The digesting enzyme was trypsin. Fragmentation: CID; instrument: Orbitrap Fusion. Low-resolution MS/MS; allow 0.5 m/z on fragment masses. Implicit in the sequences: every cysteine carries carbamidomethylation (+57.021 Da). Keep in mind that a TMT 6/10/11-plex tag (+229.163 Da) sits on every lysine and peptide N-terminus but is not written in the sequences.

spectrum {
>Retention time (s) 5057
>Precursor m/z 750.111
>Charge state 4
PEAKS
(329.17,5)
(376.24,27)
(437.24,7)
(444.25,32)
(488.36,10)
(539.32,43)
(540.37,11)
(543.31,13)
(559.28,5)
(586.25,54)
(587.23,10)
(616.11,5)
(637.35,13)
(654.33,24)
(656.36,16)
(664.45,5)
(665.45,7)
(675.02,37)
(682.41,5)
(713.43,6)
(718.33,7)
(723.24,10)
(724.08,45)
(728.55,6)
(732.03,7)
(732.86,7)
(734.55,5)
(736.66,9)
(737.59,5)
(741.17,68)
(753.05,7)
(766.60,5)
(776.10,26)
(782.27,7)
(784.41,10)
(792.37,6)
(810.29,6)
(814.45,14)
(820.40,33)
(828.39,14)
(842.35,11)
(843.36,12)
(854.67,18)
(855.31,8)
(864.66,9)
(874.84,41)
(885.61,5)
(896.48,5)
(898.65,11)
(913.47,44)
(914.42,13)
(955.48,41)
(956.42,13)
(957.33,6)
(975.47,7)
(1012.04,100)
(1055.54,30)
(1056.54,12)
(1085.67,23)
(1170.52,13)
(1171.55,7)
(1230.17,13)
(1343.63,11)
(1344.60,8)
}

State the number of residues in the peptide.
Residue count: 26.

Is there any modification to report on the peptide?
The answer is no.

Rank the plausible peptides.
1. GGSAGPGEPEYGHDPASGGIFSSDYK, high, 99%

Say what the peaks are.
376.24,y(1)
488.36,y(6)++
539.32,y(2)
540.37,y(2) M+1
559.28,b(5)
637.35,y(3)-NH3
654.33,y(3)
656.36,b(6)
741.17,y(4)
828.39,y(5)
842.35,b(8)
855.31,y(14)++ or b(16)++
898.65,b(17)++ or y(25)-H2O+++
955.48,b(19)++
975.47,y(6)
1012.04,b(20)++
1085.67,b(21)++
1230.17,b(24)++
1343.63,y(11)-NH3
1344.60,y(11)-NH3 M+1